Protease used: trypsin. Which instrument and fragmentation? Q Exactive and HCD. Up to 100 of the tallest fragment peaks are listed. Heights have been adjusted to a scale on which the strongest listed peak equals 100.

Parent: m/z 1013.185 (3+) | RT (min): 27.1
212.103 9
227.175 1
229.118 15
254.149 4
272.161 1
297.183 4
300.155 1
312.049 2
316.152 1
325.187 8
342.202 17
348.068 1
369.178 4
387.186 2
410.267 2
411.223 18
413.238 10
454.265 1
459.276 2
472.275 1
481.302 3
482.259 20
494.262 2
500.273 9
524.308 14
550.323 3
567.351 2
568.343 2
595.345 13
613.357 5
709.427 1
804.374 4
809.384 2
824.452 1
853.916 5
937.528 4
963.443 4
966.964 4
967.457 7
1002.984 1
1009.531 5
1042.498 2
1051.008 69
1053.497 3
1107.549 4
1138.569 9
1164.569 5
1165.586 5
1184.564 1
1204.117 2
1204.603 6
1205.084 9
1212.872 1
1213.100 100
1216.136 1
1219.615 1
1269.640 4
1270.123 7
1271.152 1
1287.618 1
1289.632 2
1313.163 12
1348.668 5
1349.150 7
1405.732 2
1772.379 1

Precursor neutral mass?
Take the m/z, subtract 1.00728, multiply what remains by 3, and you get 3036.533 Da.

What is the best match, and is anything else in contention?
DLLASLPNIPAPEVPAGEDEHGNLEQRR
Reliability: 0.99

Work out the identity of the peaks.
{"internal-PN": 212.103, "internal-LL": 227.175, "b2+": 229.118, "internal-LAS-H2O": 254.149, "internal-LAS": 272.161, "internal-LPN": 325.187, "b3+": 342.202, "b4+": 413.238, "y3+": 459.276, "a5+": 472.275, "b5-H2O+": 482.259, "internal-PAPEV": 494.262, "b5+": 500.273, "b6-H2O+": 595.345, "b6+": 613.357, "y14++": 804.374, "b8+": 824.452, "y15++": 853.916, "b9+": 937.528, "y17++": 966.964, "y8+": 1009.531, "y19-NH3++": 1042.498, "y19++": 1051.008, "y20++": 1107.549, "y9+": 1138.569, "y21++": 1164.569, "y22++": 1213.100, "y23++": 1269.640, "y24++": 1313.163, "y25++": 1348.668}

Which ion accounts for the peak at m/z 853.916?
At m/z 853.916: y15++, corresponding to the last 15 residues (VPAGEDEHGNLEQRR), charge 2+.

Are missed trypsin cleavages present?
Cleavage was missed after R27, for a total of 1.

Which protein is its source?
Serine--tRNA ligase (serS, B8GX53), residues 100 to 127.

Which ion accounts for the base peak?
At m/z 1213.100: y22++, corresponding to the last 22 residues (PNIPAPEVPAGEDEHGNLEQRR), charge 2+.